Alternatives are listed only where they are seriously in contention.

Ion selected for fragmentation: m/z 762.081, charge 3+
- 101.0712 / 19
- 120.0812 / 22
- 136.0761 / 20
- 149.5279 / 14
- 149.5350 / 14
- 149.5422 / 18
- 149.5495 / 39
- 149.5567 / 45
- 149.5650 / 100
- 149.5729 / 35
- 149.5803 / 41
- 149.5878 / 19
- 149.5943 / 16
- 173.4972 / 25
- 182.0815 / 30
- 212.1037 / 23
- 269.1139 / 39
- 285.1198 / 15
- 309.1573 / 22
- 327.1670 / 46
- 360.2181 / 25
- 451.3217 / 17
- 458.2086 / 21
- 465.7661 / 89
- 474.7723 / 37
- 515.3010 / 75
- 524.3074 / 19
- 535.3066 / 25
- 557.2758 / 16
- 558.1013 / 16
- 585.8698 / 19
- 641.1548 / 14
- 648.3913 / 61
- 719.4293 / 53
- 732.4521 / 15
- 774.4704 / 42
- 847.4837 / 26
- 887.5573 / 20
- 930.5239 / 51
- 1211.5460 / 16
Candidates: {"(tmtpro)-ETLAQTVLAEVPTQMVSY": 0.85}
Modified residues: a TMTpro tag on the N-terminus; Intensity explained: 34%; Cleavages seen: 6 of 17; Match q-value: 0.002; Precursor neutral mass: 2283.221 Da; Order taken from the database: E1-T2, T6-V16
Peak labels: 182.0815 is y1; 269.1139 is y2; 535.3066 is b2; 648.3913 is b3; 719.4293 is b4; 847.4837 is b5; 930.5239 is b6-H2O; 309.1573 is int. PTQ-H2O; 327.1670 is int. PTQ; 458.2086 is int. PTQM; 557.2758 is int. PTQMV; 101.0712 is imm(Q); 136.0761 is imm(Y)

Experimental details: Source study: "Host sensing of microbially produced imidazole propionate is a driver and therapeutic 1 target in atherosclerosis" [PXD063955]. This one is from Mus musculus. Digest: trypsin. The fragmentation method was HCD, and the measurements were made on Orbitrap Fusion.